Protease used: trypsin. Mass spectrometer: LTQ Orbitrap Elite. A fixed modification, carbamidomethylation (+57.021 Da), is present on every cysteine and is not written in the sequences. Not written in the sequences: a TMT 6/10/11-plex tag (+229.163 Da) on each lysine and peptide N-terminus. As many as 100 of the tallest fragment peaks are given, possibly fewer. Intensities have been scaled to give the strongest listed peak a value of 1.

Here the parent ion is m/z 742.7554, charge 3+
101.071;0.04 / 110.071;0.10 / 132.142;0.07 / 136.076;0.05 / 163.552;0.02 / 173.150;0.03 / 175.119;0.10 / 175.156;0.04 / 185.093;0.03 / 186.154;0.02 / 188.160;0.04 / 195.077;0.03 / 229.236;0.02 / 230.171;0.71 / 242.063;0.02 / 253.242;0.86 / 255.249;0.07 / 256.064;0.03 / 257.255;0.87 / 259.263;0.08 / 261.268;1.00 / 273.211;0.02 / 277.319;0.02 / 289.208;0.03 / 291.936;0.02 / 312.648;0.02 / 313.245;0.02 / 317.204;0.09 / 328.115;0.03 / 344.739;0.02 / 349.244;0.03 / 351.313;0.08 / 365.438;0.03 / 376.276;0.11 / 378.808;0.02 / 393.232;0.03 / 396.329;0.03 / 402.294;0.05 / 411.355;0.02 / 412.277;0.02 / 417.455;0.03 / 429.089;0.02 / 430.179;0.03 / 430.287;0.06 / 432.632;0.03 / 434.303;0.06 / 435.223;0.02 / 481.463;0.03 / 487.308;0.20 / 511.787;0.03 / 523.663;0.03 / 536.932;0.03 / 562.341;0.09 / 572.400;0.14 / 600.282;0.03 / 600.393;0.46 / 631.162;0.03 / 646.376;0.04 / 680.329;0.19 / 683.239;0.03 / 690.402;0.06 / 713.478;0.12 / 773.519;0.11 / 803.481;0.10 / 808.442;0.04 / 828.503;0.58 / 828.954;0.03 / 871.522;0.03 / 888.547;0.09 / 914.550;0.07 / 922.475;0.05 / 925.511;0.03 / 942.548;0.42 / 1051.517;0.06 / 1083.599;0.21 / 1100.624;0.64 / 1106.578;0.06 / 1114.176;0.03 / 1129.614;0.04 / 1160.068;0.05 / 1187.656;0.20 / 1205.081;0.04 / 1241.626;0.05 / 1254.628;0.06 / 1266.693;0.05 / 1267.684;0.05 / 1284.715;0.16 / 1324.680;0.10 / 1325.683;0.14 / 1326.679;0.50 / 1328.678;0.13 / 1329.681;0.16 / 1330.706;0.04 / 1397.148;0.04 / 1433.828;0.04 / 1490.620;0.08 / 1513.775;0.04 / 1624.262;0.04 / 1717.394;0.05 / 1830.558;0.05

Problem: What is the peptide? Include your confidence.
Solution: SLGLLDNPSPDDIKQR, probability 0.99

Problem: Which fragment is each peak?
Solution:
Imm-Q 101.07
y1 175.12
intact tag 230.17
a1 289.21
b1 317.20
internal-PDD 328.12
a2 402.29
b2-H2O 412.28
b2 430.29
b3 487.31
a4 572.40
b4 600.39
b5 713.48
y4 773.52
b6 828.50
y5-NH3 871.52
y5 888.55
a7 914.55
b7-NH3 925.51
b7 942.55
y7-NH3 1083.60
y7 1100.62
y8 1187.66
y9-H2O 1266.69
y9-NH3 1267.68
y9 1284.72
y11 1513.78

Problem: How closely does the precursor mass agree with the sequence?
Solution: Calculation gives m/z 742.7547, hence an error of +1.0 ppm.